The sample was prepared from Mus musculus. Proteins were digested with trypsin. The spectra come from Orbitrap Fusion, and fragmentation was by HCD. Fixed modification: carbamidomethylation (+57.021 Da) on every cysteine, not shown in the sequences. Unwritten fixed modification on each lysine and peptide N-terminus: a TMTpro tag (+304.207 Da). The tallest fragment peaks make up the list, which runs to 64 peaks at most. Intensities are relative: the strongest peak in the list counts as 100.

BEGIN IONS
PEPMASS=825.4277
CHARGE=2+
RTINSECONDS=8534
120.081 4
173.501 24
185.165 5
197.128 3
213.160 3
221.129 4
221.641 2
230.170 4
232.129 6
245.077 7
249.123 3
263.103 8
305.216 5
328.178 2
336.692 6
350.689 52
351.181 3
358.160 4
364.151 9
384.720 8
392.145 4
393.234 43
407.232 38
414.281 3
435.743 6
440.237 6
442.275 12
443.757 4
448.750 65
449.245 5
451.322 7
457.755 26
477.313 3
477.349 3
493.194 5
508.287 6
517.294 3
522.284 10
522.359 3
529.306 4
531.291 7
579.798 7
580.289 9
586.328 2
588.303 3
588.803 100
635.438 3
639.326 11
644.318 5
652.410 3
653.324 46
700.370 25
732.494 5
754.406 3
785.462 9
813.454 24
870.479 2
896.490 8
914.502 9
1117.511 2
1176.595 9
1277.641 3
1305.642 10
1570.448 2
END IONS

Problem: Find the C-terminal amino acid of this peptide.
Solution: N = asparagine.

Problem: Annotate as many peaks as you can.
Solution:
ion	m/z
b8(2+)	588.80
b6-H2O(2+)	448.75
b9(2+)	653.32
b6(2+)	457.76
b4	700.37
b5	813.45
b1	442.28
b7-H2O(2+)	522.28
b9	1305.64
a5	785.46
b6	914.50
b8	1176.60
b8-NH3(2+)	580.29
internal TFD	364.15
b6-H2O	896.49
internal FD	263.10
internal DE	245.08
b8-H2O(2+)	579.80
b7(2+)	531.29
y2	232.13
b9-H2O(2+)	644.32
cleaved tag	305.22
internal TFDE	493.19
internal IV-CO	185.17
b6-NH3(2+)	449.25
internal FDE	392.15
Imm-F	120.08
internal DEI	358.16
b2	529.31
internal TF-CO	221.13
internal TF	249.12
internal IV	213.16
a9	1277.64
a1	414.28
b3	586.33

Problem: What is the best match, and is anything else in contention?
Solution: HSGNITFDEIVN
Chance of being right: 99%
Other possibilities: -